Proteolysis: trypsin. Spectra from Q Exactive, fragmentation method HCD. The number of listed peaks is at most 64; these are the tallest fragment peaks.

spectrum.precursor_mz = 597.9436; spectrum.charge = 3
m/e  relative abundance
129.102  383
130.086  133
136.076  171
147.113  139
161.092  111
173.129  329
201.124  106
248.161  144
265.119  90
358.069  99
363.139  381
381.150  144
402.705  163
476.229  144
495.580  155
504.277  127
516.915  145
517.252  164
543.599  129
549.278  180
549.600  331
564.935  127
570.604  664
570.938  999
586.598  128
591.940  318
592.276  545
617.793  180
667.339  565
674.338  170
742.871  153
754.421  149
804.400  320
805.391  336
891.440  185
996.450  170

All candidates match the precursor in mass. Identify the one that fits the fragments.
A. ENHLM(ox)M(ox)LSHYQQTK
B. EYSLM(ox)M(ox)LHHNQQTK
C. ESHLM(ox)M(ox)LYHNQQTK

Answer: A

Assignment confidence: 99%
Assigned peaks:
- y1, 147.113
- y2, 248.161
- y4, 504.277
- y5, 667.339
- y6, 804.400
- y6²⁺, 402.705
- y7, 891.440
- y12³⁺, 516.915
- b3, 381.150
- y1-H2O, 129.102
- y1-NH3, 130.086
- b3-H2O, 363.139
- b4-H2O, 476.229
- precursor-H2O³⁺, 591.940
- imm(Y), 136.076
- y12³⁺ M+1, 517.252
- precursor-H2O³⁺ M+1, 592.276